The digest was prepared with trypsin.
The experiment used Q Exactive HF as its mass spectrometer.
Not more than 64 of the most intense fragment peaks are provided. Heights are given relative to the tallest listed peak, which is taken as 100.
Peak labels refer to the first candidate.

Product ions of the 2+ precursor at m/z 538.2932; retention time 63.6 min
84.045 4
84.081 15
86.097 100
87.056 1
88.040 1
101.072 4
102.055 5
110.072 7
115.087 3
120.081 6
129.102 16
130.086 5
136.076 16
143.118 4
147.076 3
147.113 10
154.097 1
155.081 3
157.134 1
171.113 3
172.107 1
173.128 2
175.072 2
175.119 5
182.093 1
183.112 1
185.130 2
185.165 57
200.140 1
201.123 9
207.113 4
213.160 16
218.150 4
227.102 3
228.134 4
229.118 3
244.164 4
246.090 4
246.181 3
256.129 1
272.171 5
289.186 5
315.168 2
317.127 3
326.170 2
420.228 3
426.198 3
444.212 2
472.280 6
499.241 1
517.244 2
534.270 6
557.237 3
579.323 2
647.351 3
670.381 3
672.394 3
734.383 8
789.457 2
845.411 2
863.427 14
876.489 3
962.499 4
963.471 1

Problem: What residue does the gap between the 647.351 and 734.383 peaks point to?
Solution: The gap equals 87.032 and corresponds to serine (S), which has a residue mass of 87.032.

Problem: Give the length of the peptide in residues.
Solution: 10 residues.

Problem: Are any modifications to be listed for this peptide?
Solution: No, nothing to report.

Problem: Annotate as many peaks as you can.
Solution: 147.113: y1, 218.150: y2, 289.186: y3, 420.228: y4, 534.270: y5, 647.351: y6, 734.383: y7, 863.427: y8, 962.499: y9, 213.160: b2, 129.102: y1-18, 130.086: y1-17, 200.140: y2-18, 201.123: y2-17, 517.244: y5-17, 845.411: y8-18, 185.165: a2, 228.134: int. IN, 229.118: int. VE, 246.090: int. NM, 315.168: int. SIN, 317.127: int. NMA, 84.045: immonium E-18, 84.081: immonium K-17, 86.097: immonium L/I, 87.056: immonium N, 102.055: immonium E

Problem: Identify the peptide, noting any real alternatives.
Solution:
  IVESINMAAK (99%)

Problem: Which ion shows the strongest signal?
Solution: For m/z 86.097, the assignment is immonium L/I: the immonium ion of leucine or isoleucine.

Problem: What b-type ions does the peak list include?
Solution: b2.